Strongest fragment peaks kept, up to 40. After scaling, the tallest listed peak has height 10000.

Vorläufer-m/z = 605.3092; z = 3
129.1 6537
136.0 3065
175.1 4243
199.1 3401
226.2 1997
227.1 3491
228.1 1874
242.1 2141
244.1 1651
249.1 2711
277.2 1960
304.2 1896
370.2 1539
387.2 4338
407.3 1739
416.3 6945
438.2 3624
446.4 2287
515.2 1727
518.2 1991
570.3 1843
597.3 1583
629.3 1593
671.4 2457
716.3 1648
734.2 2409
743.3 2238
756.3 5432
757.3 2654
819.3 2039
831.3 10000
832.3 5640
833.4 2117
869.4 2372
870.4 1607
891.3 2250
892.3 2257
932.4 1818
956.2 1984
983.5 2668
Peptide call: LKLESGQINPESMPDR
Assignment confidence: near certain, 99%
Also possible: -
Molecular formula: C76H128N22O27S | Monoisotopic mass: 1812.9040 Da | Precursor error: +1.0 ppm | Bonds covered: 8 of 15 | From protein: JIL-1 anchoring and stabilizing protein, isoform A (Jasper, Q9VAA9) | Position in protein: 273-288 | Taxon: Drosophila melanogaster | Order taken from the database: L1-K2, L3-Q7, E11-S12, P14-D15
What each peak is: y7 (831.3); y7^2+ (416.3); y7 isotope (832.3); b7 (756.3); y3 (387.2); y1 (175.1); b9 (983.5); b7 isotope (757.3); y6 (734.2); b8 (869.4); b2 (242.1); y4 (518.2); y6-18 (716.3); b8 isotope (870.4)

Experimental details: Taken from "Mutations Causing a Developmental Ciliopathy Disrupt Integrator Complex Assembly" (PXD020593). Species listed for the study: Drosophila melanogaster and Homo sapiens. Protease for the digest: trypsin. MS used: Orbitrap Fusion. Low-resolution MS/MS; allow 0.5 m/z on fragment masses.